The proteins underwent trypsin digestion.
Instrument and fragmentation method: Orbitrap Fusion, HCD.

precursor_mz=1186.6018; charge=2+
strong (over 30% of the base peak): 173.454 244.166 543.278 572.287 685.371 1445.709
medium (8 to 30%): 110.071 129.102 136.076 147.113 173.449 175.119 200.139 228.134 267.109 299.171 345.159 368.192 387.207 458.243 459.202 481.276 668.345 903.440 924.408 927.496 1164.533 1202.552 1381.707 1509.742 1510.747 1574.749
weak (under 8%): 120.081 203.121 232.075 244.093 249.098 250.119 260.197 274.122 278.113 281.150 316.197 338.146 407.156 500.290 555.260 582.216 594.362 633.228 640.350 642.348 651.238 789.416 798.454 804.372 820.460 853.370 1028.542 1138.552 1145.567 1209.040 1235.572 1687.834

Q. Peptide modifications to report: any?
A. Yes. Present: carbamidomethylation on C4 and oxidation on M14.

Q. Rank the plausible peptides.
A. NIAC[Carbamidomethyl]IIIEPIAGNM[Oxidation]GFVPSDPK, probability 0.99

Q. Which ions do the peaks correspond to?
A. 147.113 (y1) | 244.166 (y2) | 543.278 (y5) | 642.348 (y6) | 789.416 (y7) | 1164.533 (y11) | 1235.572 (y12) | 1445.709 (y14) | 1574.749 (y15) | 1687.834 (y16) | 228.134 (b2) | 299.171 (b3) | 459.202 (b4) | 572.287 (b5) | 685.371 (b6) | 798.454 (b7) | 927.496 (b8) | 129.102 (y1-H2O) | 1381.707 (y14-CH4SO) | 1510.747 (y15-CH4SO) | 555.260 (b5-NH3) | 668.345 (b6-NH3) | 1509.742 (b14-NH3) | 200.139 (a2) | 232.075 (int. AC[Carbamidomethyl]) | 274.122 (int. C[Carbamidomethyl]I) | 345.159 (int. IAC[Carbamidomethyl]) | 387.207 (int. C[Carbamidomethyl]II) | 458.243 (int. IAC[Carbamidomethyl]I) | 500.290 (int. C[Carbamidomethyl]III) | 120.081 (immonium F)
Likely also present: EHAEDSIAAYNEIAEAMRDGEISEDEGNNNYV, 3+, precursor 1185.85. Ions: 267.109 (b2) | 281.150 (y2) | 338.146 (b3) | 582.216 (b5) | 853.370 (b8) | 924.408 (b9)